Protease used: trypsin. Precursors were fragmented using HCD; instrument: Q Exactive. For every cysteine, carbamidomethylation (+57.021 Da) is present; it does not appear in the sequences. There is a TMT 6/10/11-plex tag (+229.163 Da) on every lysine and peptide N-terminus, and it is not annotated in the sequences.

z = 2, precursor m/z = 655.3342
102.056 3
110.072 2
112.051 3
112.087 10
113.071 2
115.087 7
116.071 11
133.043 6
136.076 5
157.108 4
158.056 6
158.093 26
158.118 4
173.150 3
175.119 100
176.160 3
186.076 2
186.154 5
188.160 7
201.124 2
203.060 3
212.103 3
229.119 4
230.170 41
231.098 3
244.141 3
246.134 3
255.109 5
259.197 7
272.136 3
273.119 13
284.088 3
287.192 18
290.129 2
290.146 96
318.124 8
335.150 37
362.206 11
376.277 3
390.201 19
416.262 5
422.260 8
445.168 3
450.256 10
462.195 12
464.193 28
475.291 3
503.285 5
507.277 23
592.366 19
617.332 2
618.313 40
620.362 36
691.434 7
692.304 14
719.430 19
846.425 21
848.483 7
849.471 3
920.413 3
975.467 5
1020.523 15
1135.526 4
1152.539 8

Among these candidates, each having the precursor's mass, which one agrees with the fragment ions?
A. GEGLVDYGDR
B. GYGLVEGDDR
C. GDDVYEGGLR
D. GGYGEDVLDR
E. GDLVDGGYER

B
b and y ions matched in the spectrum: 5 for A, 9 for B, 3 for C, 7 for D and 3 for E.

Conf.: secure, 99%
Ions assigned: 175.119 = y1+ | 290.146 = y2+ | 230.170 = cleaved tag | 620.362 = b4+ | 158.093 = y1-NH3+ | 507.277 = b3+ | 719.430 = b5+ | 592.366 = a4+ | 287.192 = b1+ | 1020.523 = b8+ | 273.119 = y2-NH3+ | 462.195 = y4+ | 112.087 = imm. R-NH3 | 450.256 = b2+ | 422.260 = a2+ | 691.434 = a5+ | 259.197 = a1+ | 136.076 = imm. Y | 229.119 = int VE | 157.108 = y1-H2O+ | 102.056 = imm. E | 272.136 = y2-H2O+ | 445.168 = y4-NH3+ | 201.124 = int VE-CO
Probably co-isolated: CIDIDECR/2 at m/z 655.31, with 335.150 = y2+ | 464.193 = y3+ | 503.285 = b2+ | 618.313 = b3+ | 692.304 = y5+ | 846.425 = b5+ | 920.413 = y7+ | 975.467 = b6+